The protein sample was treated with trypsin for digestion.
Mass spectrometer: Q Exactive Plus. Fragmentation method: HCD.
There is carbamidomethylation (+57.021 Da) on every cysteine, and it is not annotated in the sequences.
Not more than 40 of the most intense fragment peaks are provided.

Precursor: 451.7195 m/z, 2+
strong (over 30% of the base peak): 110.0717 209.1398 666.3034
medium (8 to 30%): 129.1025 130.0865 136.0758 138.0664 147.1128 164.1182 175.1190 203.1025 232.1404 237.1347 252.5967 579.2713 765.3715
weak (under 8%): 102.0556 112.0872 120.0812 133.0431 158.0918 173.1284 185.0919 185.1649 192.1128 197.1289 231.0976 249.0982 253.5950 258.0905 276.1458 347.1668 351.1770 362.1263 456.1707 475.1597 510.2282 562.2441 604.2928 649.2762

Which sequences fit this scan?
1. HVSPCFR | very high, 98%

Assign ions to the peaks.
175.1190 y1 +R | 579.2713 y4 +PCF | 666.3034 y5 +S | 765.3715 y6 +V | 237.1347 b2 +HV | 158.0918 y1-NH3 | 562.2441 y4-NH3 | 649.2762 y5-NH3 | 209.1398 a2 | 185.0919 internal SP | 258.0905 internal PC | 110.0717 immonium H | 112.0872 immonium R-NH3 | 120.0812 immonium F | 133.0431 immonium C(cam)